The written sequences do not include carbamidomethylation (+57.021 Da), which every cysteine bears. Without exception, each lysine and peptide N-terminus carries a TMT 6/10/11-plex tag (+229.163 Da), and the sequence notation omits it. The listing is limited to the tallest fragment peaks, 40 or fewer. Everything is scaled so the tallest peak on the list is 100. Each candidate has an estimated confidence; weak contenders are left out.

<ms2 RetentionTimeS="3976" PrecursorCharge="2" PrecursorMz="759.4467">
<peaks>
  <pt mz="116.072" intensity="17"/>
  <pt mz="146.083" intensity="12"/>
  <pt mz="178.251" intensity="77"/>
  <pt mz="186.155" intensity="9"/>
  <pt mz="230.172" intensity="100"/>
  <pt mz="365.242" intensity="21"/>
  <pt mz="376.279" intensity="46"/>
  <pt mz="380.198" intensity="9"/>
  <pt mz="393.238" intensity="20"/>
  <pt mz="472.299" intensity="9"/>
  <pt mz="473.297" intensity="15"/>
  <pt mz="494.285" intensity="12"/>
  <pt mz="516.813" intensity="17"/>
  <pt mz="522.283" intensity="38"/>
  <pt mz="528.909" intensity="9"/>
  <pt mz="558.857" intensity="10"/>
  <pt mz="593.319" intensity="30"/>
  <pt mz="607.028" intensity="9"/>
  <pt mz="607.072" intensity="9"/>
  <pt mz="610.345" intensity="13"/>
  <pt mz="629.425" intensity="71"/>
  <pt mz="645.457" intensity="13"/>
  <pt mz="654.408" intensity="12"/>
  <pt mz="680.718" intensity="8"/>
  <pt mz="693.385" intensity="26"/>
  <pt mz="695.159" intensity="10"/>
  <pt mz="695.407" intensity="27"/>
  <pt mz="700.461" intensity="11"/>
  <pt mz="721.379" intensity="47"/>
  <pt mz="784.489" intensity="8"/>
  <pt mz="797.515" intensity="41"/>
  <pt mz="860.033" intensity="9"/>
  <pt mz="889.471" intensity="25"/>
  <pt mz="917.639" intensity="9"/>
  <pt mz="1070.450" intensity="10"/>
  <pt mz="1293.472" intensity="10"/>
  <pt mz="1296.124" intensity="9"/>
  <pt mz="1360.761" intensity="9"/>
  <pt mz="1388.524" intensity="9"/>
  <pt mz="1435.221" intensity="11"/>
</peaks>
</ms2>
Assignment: YEAQPAPGVK (99%)
Modifications: only the fixed ones
Calculated mass: 1516.8655 Da
Backbone bonds with an ion: 7 of 9
Source protein: Cell divisionFtsK/SpoIIIE (Dhaf_3131, B8G093)
Precursor neutral mass: 1516.879 Da
Order not shown by the fragments: P7-V9
Peak assignments:
- whole tag, 230.172
- a1, 365.242
- y1, 376.279
- b1, 393.238
- a2, 494.285
- b2, 522.283
- b3, 593.319
- y4, 629.425
- a4, 693.385
- y5, 700.461
- b4, 721.379
- y6, 797.515
- b6, 889.471

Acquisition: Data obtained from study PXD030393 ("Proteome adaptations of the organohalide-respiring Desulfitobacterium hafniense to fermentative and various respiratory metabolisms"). The sample was prepared from Desulfitobacterium hafniense DCB-2. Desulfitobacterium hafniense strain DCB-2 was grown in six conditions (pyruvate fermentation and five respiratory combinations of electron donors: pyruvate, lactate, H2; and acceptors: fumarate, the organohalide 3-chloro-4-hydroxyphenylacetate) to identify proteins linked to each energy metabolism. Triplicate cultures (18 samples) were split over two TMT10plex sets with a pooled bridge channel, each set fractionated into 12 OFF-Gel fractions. Proteins were digested with trypsin. Run on Orbitrap Fusion Lumos, fragmented with HCD.